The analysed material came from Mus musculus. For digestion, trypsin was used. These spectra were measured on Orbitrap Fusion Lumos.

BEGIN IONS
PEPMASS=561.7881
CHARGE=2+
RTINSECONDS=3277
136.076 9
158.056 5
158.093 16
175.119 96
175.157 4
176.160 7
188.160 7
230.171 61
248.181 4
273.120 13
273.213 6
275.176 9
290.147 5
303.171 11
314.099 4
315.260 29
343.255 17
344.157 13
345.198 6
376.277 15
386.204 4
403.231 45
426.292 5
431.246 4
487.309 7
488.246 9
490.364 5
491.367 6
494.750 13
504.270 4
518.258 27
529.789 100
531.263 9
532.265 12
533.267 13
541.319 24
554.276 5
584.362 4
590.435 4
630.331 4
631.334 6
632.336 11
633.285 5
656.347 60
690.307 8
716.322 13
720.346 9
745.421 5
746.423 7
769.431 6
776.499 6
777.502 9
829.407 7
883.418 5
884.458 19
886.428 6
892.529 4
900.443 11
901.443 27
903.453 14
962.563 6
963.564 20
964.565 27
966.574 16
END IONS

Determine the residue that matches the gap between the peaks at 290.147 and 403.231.
The residue matching the gap of 113.084 is leucine or isoleucine (L/I), residue mass 113.084.

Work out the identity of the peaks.
529.789 → p-CH4SO^2
175.119 → y1
230.171 → tag ion
656.347 → b4-CH4SO
403.231 → y3
315.260 → a1
518.258 → y4
541.319 → b3-CH4SO
884.458 → b6-CH4SO
343.255 → b1
158.093 → y1-NH3
716.322 → y6-CH4SO
273.120 → y2-NH3
720.346 → b4
769.431 → b5-CH4SO
633.285 → y5
426.292 → b2-CH4SO
290.147 → y2
386.204 → y3-NH3

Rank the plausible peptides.
[TMT6plex]-LM[Oxidation]DDLDR [99%]

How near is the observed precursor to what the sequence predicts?
The mass error is +2.4 ppm, as the calculated m/z is 561.7868.

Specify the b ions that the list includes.
b1 and b4.

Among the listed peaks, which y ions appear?
y1, y2, y3, y4 and y5.